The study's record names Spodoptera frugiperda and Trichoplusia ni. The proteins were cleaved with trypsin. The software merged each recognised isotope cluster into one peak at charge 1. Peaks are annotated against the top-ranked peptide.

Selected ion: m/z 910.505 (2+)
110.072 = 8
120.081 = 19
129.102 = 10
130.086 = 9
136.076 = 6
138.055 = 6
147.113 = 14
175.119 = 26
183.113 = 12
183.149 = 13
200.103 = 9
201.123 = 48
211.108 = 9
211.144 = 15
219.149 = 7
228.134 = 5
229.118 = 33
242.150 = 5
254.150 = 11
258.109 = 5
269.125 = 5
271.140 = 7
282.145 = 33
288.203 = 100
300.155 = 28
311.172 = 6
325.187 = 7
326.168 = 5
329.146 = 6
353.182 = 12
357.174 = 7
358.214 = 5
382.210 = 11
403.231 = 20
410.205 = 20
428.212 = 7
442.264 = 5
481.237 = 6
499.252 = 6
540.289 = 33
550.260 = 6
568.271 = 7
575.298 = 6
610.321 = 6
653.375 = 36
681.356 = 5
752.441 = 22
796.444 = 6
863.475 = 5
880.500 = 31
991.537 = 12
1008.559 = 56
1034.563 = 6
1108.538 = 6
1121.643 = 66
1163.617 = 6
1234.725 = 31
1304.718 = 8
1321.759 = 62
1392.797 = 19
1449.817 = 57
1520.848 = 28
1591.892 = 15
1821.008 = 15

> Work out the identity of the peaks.
175.119,y1+ +R
288.203,y2+ +L
403.231,y3+ +D
540.289,y4+ +H
653.375,y5+ +L
752.441,y6+ +V
880.500,y7+ +Q
1008.559,y8+ +Q
1121.643,y9+ +L
1234.725,y10+ +L
1321.759,y11+ +S
1392.797,y12+ +A
1449.817,y13+ +G
1520.848,y14+ +A
1591.892,y15+ +A
796.444,y15++
229.118,b2+ +EV
300.155,b3+ +A
428.212,b5+ +AG
499.252,b6+ +A
863.475,y7-NH3+
991.537,y8-NH3+
211.108,b2-H2O+
282.145,b3-H2O+
353.182,b4-H2O+
410.205,b5-H2O+
481.237,b6-H2O+
568.271,b7-H2O+
681.356,b8-H2O+
201.123,a2+
200.103,internal AAG
228.134,internal QV
242.150,internal LQ
271.140,internal AAGA
442.264,internal SLLQ
110.072,immonium H

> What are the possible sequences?
EVAAGASLLQQVLHDLR
Conf.: firm

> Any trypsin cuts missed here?
The peptide contains none.